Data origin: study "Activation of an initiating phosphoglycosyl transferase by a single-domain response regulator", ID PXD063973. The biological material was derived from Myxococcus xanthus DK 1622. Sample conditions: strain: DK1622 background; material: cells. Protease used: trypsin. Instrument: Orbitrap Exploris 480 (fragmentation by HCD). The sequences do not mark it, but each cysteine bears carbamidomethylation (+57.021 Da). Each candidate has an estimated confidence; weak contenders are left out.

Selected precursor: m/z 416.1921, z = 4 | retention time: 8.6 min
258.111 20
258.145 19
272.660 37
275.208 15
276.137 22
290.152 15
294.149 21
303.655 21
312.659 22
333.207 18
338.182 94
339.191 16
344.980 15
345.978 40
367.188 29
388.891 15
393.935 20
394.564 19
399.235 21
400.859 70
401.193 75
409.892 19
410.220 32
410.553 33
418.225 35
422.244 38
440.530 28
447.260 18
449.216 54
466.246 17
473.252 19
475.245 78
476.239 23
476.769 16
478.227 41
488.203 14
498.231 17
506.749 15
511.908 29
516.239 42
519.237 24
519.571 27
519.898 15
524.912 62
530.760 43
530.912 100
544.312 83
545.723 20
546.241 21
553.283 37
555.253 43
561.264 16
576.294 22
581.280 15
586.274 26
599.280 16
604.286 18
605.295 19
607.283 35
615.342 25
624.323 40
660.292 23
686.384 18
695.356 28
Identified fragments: 338.182 -> y2, 466.246 -> y3, 553.283 -> y4, 545.723 -> y9 2+, 660.292 -> y11 2+, 440.530 -> y11 3+, 478.227 -> y12 3+, 511.908 -> y13 3+, 530.912 -> y14 3+, 498.231 -> b10 2+, 555.253 -> b11 2+, 449.216 -> y3-NH3, 546.241 -> b11-H2O 2+
Putative peptide: AGTITKDQAANSQYR plus a calcium ion in place of two protons (+37.947 Da), site not determined
Probability correct: 0.90
From protein: Protein phosphatase/cyclic nucleotide-binding domain protein (MXAN_4398, Q1D452)
Location: 158-172
Neutral mass: 1660.739 Da